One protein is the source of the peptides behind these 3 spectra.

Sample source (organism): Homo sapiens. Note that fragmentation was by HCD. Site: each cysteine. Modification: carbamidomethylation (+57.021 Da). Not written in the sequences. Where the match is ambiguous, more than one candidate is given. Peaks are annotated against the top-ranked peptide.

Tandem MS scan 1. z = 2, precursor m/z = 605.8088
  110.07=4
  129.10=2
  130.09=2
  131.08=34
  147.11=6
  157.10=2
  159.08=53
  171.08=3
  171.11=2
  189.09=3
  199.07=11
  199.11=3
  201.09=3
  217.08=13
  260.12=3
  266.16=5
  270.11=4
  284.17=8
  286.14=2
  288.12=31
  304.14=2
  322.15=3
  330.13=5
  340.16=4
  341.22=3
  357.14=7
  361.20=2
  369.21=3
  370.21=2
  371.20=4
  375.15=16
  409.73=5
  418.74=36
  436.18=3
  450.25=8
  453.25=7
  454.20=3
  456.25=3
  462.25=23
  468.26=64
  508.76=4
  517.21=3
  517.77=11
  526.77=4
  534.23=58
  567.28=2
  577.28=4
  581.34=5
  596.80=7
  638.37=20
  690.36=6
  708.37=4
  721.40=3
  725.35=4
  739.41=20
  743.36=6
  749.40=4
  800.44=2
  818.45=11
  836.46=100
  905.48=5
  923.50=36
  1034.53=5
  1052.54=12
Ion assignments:
y1 +K 147.11
y2 +H 284.17
y3 +S 371.20
y4 +P 468.26
y5 +L 581.34
y6 +G 638.37
y7 +T 739.41
y7(2+) 370.21
y8 +P 836.46
y8(2+) 418.74
y9 +S 923.50
y9(2+) 462.25
y10 +E 1052.54
y10(2+) 526.77
b2 +SA 159.08
b3 +E 288.12
b4 +S 375.15
b8 743.36
y1-H2O 129.10
y1-NH3 130.09
y2-H2O 266.16
y4-H2O 450.25
y7-H2O 721.40
y7-H2O(2+) 361.20
y8-H2O 818.45
y8-H2O(2+) 409.73
y9-H2O 905.48
y9-H2O(2+) 453.25
y10-H2O 1034.53
y10-H2O(2+) 517.77
b3-H2O 270.11
b4-H2O 357.14
b5-H2O 454.20
b8-H2O 725.35
a2 131.08
a3 260.12
parent-H2O(2+) 596.80
GL internal 171.11
ES-CO internal 189.09
ES-H2O internal 199.07
PT internal 199.11
AE internal 201.09
ES internal 217.08
PSH-H2O internal 304.14
PSH internal 322.15
PTGL internal 369.21
imm. H 110.07
Candidates, best first:
1) SAESPTGLPSHK - 99%

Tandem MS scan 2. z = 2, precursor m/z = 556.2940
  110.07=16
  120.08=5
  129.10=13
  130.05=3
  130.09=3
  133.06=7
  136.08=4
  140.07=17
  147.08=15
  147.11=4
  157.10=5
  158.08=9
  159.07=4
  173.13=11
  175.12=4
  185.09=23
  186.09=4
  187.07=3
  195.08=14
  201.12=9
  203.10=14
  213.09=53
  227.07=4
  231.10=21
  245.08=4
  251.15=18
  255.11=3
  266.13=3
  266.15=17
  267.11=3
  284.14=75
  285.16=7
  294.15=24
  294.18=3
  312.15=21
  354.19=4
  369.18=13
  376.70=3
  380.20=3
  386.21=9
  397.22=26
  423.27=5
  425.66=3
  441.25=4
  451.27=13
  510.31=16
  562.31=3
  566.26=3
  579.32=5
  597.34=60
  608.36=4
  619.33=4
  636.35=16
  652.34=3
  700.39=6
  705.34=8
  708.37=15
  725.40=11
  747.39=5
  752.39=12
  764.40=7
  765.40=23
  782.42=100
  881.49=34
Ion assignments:
y1 +Q 147.08
y2 +H 284.14
y3 +L 397.22
y4 +L 510.31
y5 +S 597.34
y6 +Q 725.40
y7 +G 782.42
y8 +V 881.49
y8(2+) 441.25
b2 +ET 231.10
y1-NH3 130.05
y2-H2O 266.13
y5-H2O 579.32
y6-NH3 708.37
y7-NH3 765.40
b2-H2O 213.09
b3-H2O 312.15
b4-H2O 369.18
a2 203.10
VG-CO internal 129.10
VG internal 157.10
TV-CO internal 173.13
GQ internal 186.09
TV internal 201.12
LH internal 251.15
TVGQ internal 386.21
SLLH internal 451.27
imm. H 110.07
Candidates, best first:
1) ETVGQSLLHQ - 99%

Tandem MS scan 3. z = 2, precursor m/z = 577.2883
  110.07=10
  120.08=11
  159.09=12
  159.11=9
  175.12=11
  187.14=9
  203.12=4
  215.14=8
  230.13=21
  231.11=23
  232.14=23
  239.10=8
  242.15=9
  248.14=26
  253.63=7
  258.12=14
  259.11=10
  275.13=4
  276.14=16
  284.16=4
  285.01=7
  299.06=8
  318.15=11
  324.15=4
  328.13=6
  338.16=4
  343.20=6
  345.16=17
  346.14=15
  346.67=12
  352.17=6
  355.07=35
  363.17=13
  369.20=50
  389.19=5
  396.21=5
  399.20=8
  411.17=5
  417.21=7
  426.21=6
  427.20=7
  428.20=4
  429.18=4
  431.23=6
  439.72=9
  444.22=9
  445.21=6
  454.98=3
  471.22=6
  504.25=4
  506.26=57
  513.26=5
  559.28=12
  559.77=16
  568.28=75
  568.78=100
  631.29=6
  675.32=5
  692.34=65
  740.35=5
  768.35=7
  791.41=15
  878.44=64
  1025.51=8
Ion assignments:
y1 +R 175.12
y2 +G 232.14
y3 +H 369.20
y4 +H 506.26
y4(2+) 253.63
y5 +W 692.34
y5(2+) 346.67
y6 +V 791.41
y6(2+) 396.21
y7 +S 878.44
y7(2+) 439.72
y8 +F 1025.51
y8(2+) 513.26
b2 +QF 276.14
b3 +S 363.17
y3-NH3 352.17
y5-NH3(2+) 338.16
y8-H2O(2+) 504.25
b2-H2O 258.12
b2-NH3 259.11
b3-H2O 345.16
b3-NH3 346.14
b4-H2O 444.22
b4-NH3 445.21
b5-NH3 631.29
b6-NH3 768.35
a2 248.14
parent-H2O(2+) 568.28
parent-NH3(2+) 568.78
HH internal 275.13
WH internal 324.15
imm. H 110.07
imm. F 120.08
imm. W 159.09
Candidates, best first:
1) QFSVWHHGR - 99%

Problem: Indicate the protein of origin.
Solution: Synaptotagmin-like protein 4 (SYTL4, Q96C24).

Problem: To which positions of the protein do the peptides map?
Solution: ETVGQSLLHQ (150-159), QFSVWHHGR (443-451), SAESPTGLPSHK (485-496).

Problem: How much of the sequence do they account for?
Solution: A total of 31 of 671 residues (5%).